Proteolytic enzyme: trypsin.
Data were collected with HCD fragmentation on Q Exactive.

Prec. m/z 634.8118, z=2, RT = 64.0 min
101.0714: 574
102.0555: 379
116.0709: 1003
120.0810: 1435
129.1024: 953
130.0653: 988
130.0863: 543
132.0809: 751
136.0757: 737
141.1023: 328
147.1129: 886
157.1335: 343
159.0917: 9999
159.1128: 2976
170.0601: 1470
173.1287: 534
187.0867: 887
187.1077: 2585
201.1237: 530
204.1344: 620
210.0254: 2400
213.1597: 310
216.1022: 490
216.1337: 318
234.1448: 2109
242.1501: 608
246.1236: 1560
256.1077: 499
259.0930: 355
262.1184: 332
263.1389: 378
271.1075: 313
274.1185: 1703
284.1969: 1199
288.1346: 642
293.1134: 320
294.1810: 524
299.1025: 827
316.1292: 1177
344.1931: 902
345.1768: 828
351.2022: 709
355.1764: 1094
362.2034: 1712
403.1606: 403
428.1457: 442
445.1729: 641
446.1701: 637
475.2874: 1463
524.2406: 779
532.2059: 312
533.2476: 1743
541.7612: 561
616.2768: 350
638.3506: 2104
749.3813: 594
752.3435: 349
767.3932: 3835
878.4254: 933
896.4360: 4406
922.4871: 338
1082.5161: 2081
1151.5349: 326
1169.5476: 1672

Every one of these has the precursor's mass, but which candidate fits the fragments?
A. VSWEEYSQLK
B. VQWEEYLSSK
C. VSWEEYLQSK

The answer is C. Count of matched b and y ions: 9 for A, 3 for B and 11 for C.

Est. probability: 99%
Peak assignments:
y1 +K	147.1129
y2 +S	234.1448
y3 +Q	362.2034
y4 +L	475.2874
y5 +Y	638.3506
y6 +E	767.3932
y7 +E	896.4360
y8 +W	1082.5161
y8^2	541.7612
y9 +S	1169.5476
b2 +VS	187.1077
y1-H2O	129.1024
y1-NH3	130.0863
y2-H2O	216.1337
y3-H2O	344.1931
y3-NH3	345.1768
y6-H2O	749.3813
y7-H2O	878.4254
y8-NH3^2	533.2476
y9-H2O	1151.5349
b3-H2O	355.1764
a2	159.1128
internal LQ	242.1501
internal SW-CO	246.1236
internal SW-H2O	256.1077
internal EE	259.0930
internal SW	274.1185
internal WE-CO	288.1346
internal EY	293.1134
internal WE	316.1292
internal SWE	403.1606
internal WEE	445.1729
internal SWEE	532.2059
imm Q	101.0714
imm E	102.0555
imm Y	136.0757
imm W	159.0917